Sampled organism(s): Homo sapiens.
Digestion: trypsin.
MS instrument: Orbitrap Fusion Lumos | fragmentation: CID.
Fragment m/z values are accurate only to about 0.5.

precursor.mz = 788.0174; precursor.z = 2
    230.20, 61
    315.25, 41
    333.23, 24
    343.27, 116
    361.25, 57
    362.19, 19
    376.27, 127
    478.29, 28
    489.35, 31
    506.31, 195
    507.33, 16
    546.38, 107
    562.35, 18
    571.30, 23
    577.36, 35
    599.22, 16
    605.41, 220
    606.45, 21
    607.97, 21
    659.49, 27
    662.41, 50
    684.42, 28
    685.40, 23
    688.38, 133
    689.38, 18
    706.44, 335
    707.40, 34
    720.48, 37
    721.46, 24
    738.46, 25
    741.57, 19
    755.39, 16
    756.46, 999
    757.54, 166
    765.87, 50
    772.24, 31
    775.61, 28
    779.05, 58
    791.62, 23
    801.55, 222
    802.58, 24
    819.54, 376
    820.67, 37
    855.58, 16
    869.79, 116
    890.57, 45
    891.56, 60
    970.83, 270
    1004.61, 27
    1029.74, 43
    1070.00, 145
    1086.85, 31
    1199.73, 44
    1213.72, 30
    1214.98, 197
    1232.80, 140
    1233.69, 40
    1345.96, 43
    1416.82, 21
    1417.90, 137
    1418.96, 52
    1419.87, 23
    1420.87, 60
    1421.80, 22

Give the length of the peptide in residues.
Its length is 10 residues.

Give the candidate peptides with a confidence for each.
- (tmt)-LYVTIPLGIK(tmt) (near certain)

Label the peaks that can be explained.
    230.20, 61 ?
    315.25, 41 a1
    333.23, 24 ?
    343.27, 116 b1
    361.25, 57 ?
    362.19, 19 ?
    376.27, 127 y1
    478.29, 28 a2
    489.35, 31 y2
    506.31, 195 b2
    507.33, 16 b2 13C
    546.38, 107 y3
    562.35, 18 ?
    571.30, 23 ?
    577.36, 35 a3
    599.22, 16 ?
    605.41, 220 b3
    606.45, 21 b3 13C
    607.97, 21 ?
    659.49, 27 y4
    662.41, 50 ?
    684.42, 28 ?
    685.40, 23 ?
    688.38, 133 b4-H2O
    689.38, 18 ?
    706.44, 335 b4
    707.40, 34 b4 13C
    720.48, 37 ?
    721.46, 24 ?
    738.46, 25 ?
    741.57, 19 ?
    755.39, 16 ?
    756.46, 999 y5
    757.54, 166 y5 13C
    765.87, 50 ?
    772.24, 31 ?
    775.61, 28 ?
    779.05, 58 precursor-H2O²⁺
    791.62, 23 a5
    801.55, 222 b5-H2O
    802.58, 24 b5-H2O 13C
    819.54, 376 b5
    820.67, 37 b5 13C
    855.58, 16 ?
    869.79, 116 y6
    890.57, 45 ?
    891.56, 60 ?
    970.83, 270 y7
    1004.61, 27 ?
    1029.74, 43 b7
    1070.00, 145 ?
    1086.85, 31 ?
    1199.73, 44 b9
    1213.72, 30 ?
    1214.98, 197 ?
    1232.80, 140 y9
    1233.69, 40 y9 13C
    1345.96, 43 ?
    1416.82, 21 ?
    1417.90, 137 ?
    1418.96, 52 ?
    1419.87, 23 ?
    1420.87, 60 ?
    1421.80, 22 ?

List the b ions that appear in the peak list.
b1, b2, b3, b4, b5, b7 and b9.

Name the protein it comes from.
BPI fold-containing family A member 1 (BPIFA1, Q9NP55), residues 129 to 138.

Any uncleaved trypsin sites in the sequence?
No missed sites.

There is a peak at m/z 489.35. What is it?
What appears at m/z 489.35 is y2, namely the last 2 residues (IK), charge 1+.